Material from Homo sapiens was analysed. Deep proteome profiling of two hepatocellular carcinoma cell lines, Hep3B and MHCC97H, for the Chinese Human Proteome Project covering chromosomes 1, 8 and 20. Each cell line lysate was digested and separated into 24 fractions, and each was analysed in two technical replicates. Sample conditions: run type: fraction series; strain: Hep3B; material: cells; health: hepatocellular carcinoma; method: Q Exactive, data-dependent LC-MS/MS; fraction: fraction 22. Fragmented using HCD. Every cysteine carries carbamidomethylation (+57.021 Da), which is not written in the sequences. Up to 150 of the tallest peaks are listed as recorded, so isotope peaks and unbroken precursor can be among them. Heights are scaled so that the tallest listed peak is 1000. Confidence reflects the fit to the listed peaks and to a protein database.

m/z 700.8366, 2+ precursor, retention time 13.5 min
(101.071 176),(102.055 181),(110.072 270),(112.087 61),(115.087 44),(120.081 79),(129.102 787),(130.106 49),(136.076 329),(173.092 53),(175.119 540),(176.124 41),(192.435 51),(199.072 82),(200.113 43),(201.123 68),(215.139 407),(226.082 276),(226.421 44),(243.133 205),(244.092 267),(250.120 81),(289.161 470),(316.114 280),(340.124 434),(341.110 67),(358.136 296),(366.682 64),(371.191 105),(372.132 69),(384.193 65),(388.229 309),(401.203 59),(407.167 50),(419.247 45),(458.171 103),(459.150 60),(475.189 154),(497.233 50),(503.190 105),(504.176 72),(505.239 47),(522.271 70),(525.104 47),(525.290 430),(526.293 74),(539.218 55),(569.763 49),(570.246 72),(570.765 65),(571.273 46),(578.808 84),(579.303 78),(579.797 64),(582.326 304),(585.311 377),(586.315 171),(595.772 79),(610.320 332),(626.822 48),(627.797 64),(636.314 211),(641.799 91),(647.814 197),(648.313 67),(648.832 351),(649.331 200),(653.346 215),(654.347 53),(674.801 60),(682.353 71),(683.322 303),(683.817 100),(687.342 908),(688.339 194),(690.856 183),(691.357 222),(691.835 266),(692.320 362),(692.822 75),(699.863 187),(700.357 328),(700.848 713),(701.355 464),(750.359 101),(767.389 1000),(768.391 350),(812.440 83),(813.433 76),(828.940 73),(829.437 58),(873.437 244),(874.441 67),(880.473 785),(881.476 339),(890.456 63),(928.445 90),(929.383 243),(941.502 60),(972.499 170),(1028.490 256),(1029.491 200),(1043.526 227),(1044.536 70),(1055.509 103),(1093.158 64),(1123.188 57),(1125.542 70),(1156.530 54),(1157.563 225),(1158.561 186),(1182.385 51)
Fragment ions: Imm-Q = 101.071, a1+ = 102.055, Imm-H = 110.072, Imm-R-NH3 = 112.087, Imm-Y = 136.076, y1+ = 175.119, y1+ isotope = 176.124, b2-H2O+ = 226.082, b2+ = 244.092, y2+ = 289.161, b3-H2O+ = 340.124, b3-NH3+ = 341.110, b3+ = 358.136, y3+ = 388.229, b4-H2O+ = 503.190, b4-NH3+ = 504.176, int. NNYL = 505.239, y8++ = 522.271, y4+ = 525.290, y4+ isotope = 526.293, y10-NH3++ = 627.797, y10++ = 636.314, y5+ = 653.346, y5+ isotope = 654.347, precursor-H2O++ = 691.835, precursor-NH3++ = 692.320, precursor-NH3++ isotope = 692.822, y6-NH3+ = 750.359, y6+ = 767.389, y6+ isotope = 768.391, y7+ = 880.473, y7+ isotope = 881.476, y8+ = 1043.526, y8+ isotope = 1044.536
Call: ENNYLNQHVNR
Confidence: confident, 99%
Not ruled out: none in contention
Mods: none
Formula: C58H89N21O20
Mass error: -0.4 ppm
Intensity explained: 42%
Bond coverage: 10 of 10
Organism: Homo sapiens
Neutral mass: 1399.659 Da
Order taken from the database: none